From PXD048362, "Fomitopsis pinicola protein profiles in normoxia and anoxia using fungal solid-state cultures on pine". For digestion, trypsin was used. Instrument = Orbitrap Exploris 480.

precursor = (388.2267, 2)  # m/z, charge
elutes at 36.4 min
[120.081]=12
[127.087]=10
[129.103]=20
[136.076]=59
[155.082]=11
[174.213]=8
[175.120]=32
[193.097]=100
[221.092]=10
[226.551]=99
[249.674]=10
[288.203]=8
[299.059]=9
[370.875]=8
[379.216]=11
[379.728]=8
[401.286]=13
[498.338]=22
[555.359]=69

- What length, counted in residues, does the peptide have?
  It has 7 residues.

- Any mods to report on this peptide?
  Modifications to report: none.

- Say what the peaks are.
  193.097 -> a2+, 555.359 -> y5+, 136.076 -> immonium Y, 175.120 -> y1+, 498.338 -> y4+, 401.286 -> y3+, 379.216 -> precursor-H2O++, 155.082 -> internal GP, 249.674 -> y4++, 221.092 -> b2+, 127.087 -> internal GP-CO, 288.203 -> y2+

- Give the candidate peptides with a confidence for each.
  GYGPLIR 99%

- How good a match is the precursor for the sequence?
  The theoretical value, m/z 388.2267, yields a relative error of 0.0 ppm.

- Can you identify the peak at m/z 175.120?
  The m/z 175.120 peak is y1+, meaning the last residue (R), charge 1+.

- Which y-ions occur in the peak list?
  y1, y2, y3, y4 and y5.

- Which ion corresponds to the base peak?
  For m/z 193.097, the assignment is a2+: the first 2 residues (GY), charge 1+, minus CO.